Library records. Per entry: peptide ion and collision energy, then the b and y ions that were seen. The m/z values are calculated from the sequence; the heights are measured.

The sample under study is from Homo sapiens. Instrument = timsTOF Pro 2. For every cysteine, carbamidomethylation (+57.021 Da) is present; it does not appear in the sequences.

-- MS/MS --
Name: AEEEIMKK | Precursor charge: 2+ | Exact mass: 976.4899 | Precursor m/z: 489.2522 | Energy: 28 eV
        mass    Abundance        label
     275.208          462           y2
     330.130          109           b3
     406.248          278           y3
     459.172          229           b4
     519.332          244           y4
     572.256          288           b5
     648.375          129           y5
     703.297          313           b6
     777.417          999           y6
     906.460          134           y7

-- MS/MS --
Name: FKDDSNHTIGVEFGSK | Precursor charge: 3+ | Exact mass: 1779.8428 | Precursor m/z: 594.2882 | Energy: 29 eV
        mass    Abundance        label
     276.171          482           b2
     291.166          884           y3
     438.235          919           y4
     473.207          689         b8++
     567.277          299           y5
     666.346          896           y6
     707.299          126           b6
     723.367          804           y7
     745.849          815        b13++
     753.347          643        y14++
     817.394          838        y15++
     817.876          999        b15++
     836.451          655           y8
     937.499          746           y9

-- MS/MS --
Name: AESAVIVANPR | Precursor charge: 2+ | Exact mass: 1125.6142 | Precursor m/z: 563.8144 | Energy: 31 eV
        mass    Abundance        label
     201.087           15           b2
     272.172           48           y2
     288.119          105           b3
     359.156          116           b4
     386.215           59           y3
     457.252          231           y4
     458.225          186           b5
     556.320          508           y5
     571.309           57           b6
     669.404          999           y6
     670.377           46           b7
     768.473          382           y7
     839.510          246           y8
     855.457           24           b9
     926.542          257           y9
    1055.584           24          y10

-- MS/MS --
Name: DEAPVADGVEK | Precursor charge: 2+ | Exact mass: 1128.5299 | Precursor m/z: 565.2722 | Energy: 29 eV
        mass    Abundance        label
     245.077          221           b2
     276.155           19           y2
     316.114           69           b3
     375.224           19           y3
     413.167           53           b4
     432.245           78           y4
     512.235           16           b5
     547.272          120           y5
     583.272           16           b6
     618.309          326           y6
     698.299           18           b7
     717.378          225           y7
     755.321           11           b8
     814.430          999           y8
     854.389           24           b9
     885.468          281           y9
     983.432           18          b10
    1014.510            8          y10

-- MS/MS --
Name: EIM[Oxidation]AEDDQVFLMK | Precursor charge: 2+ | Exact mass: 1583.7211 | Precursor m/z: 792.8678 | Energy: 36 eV
        mass    Abundance        label
     243.134          365           b2
     278.153          985           y2
     390.169          503           b3
     391.237          455           y3
     461.206          344           b4
     538.306          634           y4
     590.249          289           b5
     637.374          482           y5
     705.276          482           b6
     765.433           76           y6
     820.303          152           b7
     880.460          331           y7
     948.362          413           b8
     995.487          999           y8
    1047.430          186           b9
    1124.529          441           y9
    1195.566          407          y10
    1342.602          310          y11

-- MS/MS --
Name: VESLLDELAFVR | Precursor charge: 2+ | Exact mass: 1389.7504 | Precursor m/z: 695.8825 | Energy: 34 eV
        mass    Abundance        label
     229.118          266           b2
     274.187           28           y2
     316.150          119           b3
     421.256          147           y3
     429.234          103           b4
     492.293          386           y4
     542.318          100           b5
     605.377          105           y5
     657.345           72           b6
     734.420          999           y6
     786.388          200           b7
     849.446          372           y7
     899.472          122           b8
     962.531          205           y8
     970.509           69           b9
    1075.615          166           y9
    1162.647          450          y10
    1291.689          133          y11

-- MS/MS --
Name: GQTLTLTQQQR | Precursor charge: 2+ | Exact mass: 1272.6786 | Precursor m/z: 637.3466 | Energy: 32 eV
        mass    Abundance        label
     287.135          238           b3
     303.178          176           y2
     400.219          191           b4
     431.236          273           y3
     501.267          141           b5
     559.295          276           y4
     614.351          173           b6
     660.342          999           y5
     715.398          109           b7
     773.426          341           y6
     843.457          126           b8
     874.474          764           y7
     971.516          162           b9
     987.558          379           y8
    1088.606          144           y9

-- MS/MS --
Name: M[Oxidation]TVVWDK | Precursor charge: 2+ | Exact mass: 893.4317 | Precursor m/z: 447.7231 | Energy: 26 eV
        mass    Abundance        label
     249.090           86           b2
     262.140           71           y2
     348.159           70           b3
     447.227           93           b4
     448.219          318           y3
     547.287          999           y4
     633.307           58           b5
     646.356          606           y5
     747.404          203           y6
     748.333           73           b6

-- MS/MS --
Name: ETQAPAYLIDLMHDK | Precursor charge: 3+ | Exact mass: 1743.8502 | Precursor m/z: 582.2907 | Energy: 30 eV
        mass    Abundance        label
     262.140          360           y2
     399.199          490           y3
     436.221          527         y7++
     492.763          490         y8++
     530.239          155           y4
     574.294          335         y9++
     598.283          292           b6
     643.323          428           y5
     658.339          534        y11++
     693.858          416        y12++
     757.887          410        y13++
     758.350          999           y6
     761.346          341           b7
     871.434          335           y7
     874.430          372           b8
     984.518          639           y8
    1147.582          304           y9
    1218.619          261          y10

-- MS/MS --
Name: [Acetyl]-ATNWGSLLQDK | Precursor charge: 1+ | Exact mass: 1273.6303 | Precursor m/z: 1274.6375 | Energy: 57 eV
        mass    Abundance        label
     390.198          454           y3
     503.282          696           y4
     515.225          999           b4
     572.246          939           b5
     616.366          726           y5
     659.278          379           b6
     703.398          923           y6
     760.420          878           y7
     772.362          711           b7
     885.446          166           b8
     946.499          424           y8
    1060.542          726           y9
    1128.532          151          b10
    1161.590          227          y10

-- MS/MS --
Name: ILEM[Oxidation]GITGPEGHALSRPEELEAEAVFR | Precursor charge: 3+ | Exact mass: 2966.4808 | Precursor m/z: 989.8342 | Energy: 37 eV
        mass    Abundance        label
     492.293          999           y4
     503.253          833           b4
     673.359          711           b6
     831.428          636           b8
     858.949          741        y15++
    1097.548          182        y20++
    1148.072          620        y21++
    1233.125          741        y23++
    1371.164          772        y25++